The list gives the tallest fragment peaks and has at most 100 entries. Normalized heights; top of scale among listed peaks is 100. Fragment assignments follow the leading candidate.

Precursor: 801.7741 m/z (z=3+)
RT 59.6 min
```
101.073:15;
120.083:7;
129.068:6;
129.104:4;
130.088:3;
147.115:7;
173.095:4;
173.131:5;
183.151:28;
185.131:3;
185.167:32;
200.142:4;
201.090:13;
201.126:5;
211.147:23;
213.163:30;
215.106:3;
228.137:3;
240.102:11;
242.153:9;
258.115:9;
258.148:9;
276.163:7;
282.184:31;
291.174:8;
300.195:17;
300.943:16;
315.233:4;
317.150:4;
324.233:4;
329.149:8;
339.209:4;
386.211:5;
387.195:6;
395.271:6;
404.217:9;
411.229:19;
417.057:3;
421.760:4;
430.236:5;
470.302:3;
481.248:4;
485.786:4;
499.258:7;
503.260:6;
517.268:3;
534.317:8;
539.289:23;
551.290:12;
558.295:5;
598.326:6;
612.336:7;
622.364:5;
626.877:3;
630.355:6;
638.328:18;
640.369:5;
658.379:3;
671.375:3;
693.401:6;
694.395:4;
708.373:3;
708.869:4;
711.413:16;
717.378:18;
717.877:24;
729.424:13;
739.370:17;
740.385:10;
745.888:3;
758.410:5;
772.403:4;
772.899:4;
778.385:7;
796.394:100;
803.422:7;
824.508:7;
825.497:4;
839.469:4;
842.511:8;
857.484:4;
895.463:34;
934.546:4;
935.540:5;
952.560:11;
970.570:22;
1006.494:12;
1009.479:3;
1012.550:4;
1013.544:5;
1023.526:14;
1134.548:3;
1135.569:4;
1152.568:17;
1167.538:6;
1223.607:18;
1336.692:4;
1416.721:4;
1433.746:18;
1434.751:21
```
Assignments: 101.07: imm Q | 120.08: imm F | 129.10: y1-H2O | 130.09: y1-NH3 | 147.12: y1 | 173.10: internal TA | 173.13: internal LS-CO | 183.15: internal PL-CO | 185.13: internal AL | 185.17: a2 | 200.14: internal QV-CO | 201.09: internal AE | 201.13: internal LS | 211.15: internal PL | 213.16: b2 | 228.14: internal QV | 242.15: internal LQ | 258.15: y2-H2O | 276.16: y2 | 282.18: b3-H2O | 300.20: b3 | 317.15: internal GSTA | 329.15: internal AEQ | 339.21: internal LQP | 386.21: y3-H2O | 387.20: y3-NH3 | 395.27: b4-H2O | 404.22: y3 | 411.23: internal PLAE | 470.30: b5 | 503.26: y9-H2O++ | 539.29: internal PLAEQ | 551.29: y4 | 638.33: y5 | 640.37: b7-H2O | 708.37: y13-H2O++ | 708.87: y13-NH3++ | 711.41: b8-H2O | 717.38: y13++ | 717.88: y13++ iso1 | 729.42: b8 | 739.37: y6 | 772.40: y14-H2O++ | 772.90: y14-NH3++ | 778.39: y7-H2O | 796.39: y7 | 842.51: b9 | 895.46: y8 | 952.56: b10-H2O | 970.57: b10 | 1006.49: y9-NH3 | 1023.53: y9 | 1134.55: y10-H2O | 1152.57: y10 | 1223.61: y11 | 1336.69: y12 | 1416.72: y13-NH3 | 1433.75: y13 | 1434.75: y13 iso1
Best match: VLSLGSTALQPLAEQVGTSFQEK (prob. 99%)
Molecular formula: C106H175N27O36
Theoretical neutral mass: 2402.2693 Da
Explained intensity: 78%

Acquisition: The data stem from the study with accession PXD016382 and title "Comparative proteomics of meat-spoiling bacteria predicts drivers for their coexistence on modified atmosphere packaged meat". Sample conditions: material: bacterial cells; medium: meat simulation medium; time: exponential growth phase. The protease here was trypsin. Instrument and fragmentation method: Q Exactive HF-X, HCD.